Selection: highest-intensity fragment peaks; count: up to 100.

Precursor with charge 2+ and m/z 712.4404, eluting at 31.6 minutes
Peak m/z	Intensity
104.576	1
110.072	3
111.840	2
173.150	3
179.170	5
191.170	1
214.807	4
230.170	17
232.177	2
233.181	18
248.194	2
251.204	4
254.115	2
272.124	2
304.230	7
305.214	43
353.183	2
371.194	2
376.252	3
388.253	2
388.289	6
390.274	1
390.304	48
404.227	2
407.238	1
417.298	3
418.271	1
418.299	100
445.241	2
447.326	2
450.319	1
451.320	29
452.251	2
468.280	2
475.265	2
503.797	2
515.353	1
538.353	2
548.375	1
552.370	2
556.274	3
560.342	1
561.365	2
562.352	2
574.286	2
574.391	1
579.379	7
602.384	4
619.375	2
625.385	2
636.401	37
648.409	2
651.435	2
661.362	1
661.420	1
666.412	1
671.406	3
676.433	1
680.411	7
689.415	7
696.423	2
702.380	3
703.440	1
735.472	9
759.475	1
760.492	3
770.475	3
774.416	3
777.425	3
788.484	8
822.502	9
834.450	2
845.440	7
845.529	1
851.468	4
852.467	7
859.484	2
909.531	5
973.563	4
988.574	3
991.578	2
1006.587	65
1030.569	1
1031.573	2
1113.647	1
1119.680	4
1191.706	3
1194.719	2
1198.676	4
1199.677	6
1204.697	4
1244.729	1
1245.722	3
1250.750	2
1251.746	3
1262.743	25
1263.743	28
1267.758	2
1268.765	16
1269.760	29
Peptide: (tmtpro)-LPSSVGQK(tmtpro) [near certain]
Formula: C51[13C]14H112N12[15N]4O18; Error: -2.0 ppm; Intensity explained: 58%; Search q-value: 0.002; Precursor neutral mass: 1422.866 Da; Residues the ladder does not order: none
Fragment matches:
254.115	internal-PSS-H2O
272.124	internal-PSS
305.214	cleaved tag
371.194	internal-PSSV
390.304	a1
418.299	b1
451.320	y1
503.797	y7 2+
515.353	b2
556.274	internal-PSSVGQ
561.365	y2-H2O
562.352	y2-NH3
574.391	a3
579.379	y2
602.384	b3
619.375	y3-NH3
636.401	y3
661.420	a4
671.406	b4-H2O
689.415	b4
703.440	precursor-H2O 2+
735.472	y4
760.492	a5
770.475	b5-H2O
788.484	b5
822.502	y5
909.531	y6
973.563	b7
988.574	y7-H2O
1006.587	y7

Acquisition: This one is from Homo sapiens. Sample conditions: material: cells; health: childhood B cell precursor acute lymphoblastic leukemia; extract: soluble protein after heat treatment; fraction: 56. Proteins were proteolysed with trypsin. Fragmentation by HCD; spectra measured on Q Exactive HF.